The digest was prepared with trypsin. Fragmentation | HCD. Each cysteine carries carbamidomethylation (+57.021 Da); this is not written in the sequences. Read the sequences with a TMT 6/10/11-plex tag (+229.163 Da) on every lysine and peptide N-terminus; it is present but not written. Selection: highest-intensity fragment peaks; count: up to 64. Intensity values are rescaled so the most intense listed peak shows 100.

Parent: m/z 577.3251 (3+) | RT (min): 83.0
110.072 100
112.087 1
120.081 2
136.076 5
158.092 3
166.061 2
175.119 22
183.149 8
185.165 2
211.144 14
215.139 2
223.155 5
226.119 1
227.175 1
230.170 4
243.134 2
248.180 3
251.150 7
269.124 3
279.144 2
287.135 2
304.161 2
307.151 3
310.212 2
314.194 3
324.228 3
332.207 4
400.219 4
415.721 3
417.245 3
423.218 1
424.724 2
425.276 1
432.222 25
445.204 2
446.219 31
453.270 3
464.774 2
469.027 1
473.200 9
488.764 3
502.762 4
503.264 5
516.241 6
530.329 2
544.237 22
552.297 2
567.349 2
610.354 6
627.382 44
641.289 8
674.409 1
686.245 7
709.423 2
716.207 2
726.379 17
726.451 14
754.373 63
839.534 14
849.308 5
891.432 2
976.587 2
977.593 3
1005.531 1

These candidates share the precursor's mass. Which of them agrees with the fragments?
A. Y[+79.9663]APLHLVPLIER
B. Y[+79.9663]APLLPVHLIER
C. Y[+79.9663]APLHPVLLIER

Choice A, Y[+79.9663]APLHLVPLIER.

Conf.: secure
Assigned peaks:
175.119 → y(1)
304.161 → y(2)
417.245 → y(3)
530.329 → y(4)
627.382 → y(5)
314.194 → y(5)(2+)
726.451 → y(6)
839.534 → y(7)
976.587 → y(8)
473.200 → b(1)
544.237 → b(2)
641.289 → b(3)
754.373 → b(4)
891.432 → b(5)
446.219 → b(5)(2+)
502.762 → b(6)(2+)
552.297 → b(7)(2+)
158.092 → y(1)-NH3
287.135 → y(2)-NH3
400.219 → y(3)-NH3
610.354 → y(5)-NH3
709.423 → y(6)-NH3
445.204 → a(1)
516.241 → a(2)
726.379 → a(4)
183.149 → int(PL-CO)
211.144 → int(PL)
215.139 → int(IE-CO)
223.155 → int(LH-CO)
227.175 → int(LI)
243.134 → int(IE)
251.150 → int(LH)
310.212 → int(LVP)
324.228 → int(PLI)
453.270 → int(PLIE)
110.072 → imm H
112.087 → imm R-NH3
136.076 → imm Y
230.170 → cleaved tag